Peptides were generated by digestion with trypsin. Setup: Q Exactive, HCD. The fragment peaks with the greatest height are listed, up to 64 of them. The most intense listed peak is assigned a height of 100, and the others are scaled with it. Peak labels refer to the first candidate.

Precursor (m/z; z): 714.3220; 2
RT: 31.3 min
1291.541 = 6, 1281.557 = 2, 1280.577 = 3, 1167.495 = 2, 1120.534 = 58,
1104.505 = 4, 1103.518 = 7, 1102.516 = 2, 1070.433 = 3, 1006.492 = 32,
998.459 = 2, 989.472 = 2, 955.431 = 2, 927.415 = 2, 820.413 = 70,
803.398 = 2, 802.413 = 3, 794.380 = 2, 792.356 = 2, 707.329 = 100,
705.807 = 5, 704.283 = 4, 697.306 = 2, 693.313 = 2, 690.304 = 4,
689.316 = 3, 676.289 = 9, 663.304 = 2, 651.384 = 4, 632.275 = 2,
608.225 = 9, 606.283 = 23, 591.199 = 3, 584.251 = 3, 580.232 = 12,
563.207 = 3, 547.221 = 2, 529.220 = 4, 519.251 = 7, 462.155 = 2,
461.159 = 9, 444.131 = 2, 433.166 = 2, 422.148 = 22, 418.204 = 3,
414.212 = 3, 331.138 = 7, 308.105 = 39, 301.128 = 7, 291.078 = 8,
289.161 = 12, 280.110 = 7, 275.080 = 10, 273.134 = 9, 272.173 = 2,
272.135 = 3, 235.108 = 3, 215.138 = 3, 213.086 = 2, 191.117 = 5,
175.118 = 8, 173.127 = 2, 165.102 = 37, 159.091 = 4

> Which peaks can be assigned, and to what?
- y6, 707.329
- y7, 820.413
- y9, 1120.534
- b2, 308.105
- y8, 1006.492
- y5, 606.283
- b3, 422.148
- a4, 580.232
- y2, 289.161
- C(cam)N internal, 275.080
- b4, 608.225
- NW-CO internal, 273.134
- C(cam)NW internal, 461.159
- y1, 175.118
- y4, 519.251
- a2, 280.110
- y9-NH3, 1103.518
- NW internal, 301.128
- precursor-NH3 2+, 705.807
- b5-NH3, 704.283
- W immonium, 159.091
- y6-NH3, 690.304
- y3, 418.204
- NWI internal, 414.212
- y2-NH3, 272.135
- IT internal, 215.138
- y6-H2O, 689.316
- b4-NH3, 591.199
- y9-H2O, 1102.516
- y10-NH3 2+, 632.275
- y8-NH3, 989.472

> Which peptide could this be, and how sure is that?
FC(cam)NWITSTENR
Chance of being right: 99%

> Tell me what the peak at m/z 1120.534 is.
m/z 1120.534 is identified as y9, representing the last 9 residues (NWITSTENR), charge 1+.

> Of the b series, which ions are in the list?
b2, b3 and b4.

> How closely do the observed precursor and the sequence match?
Since the calculated m/z is 714.3223, the error works out to -0.4 ppm.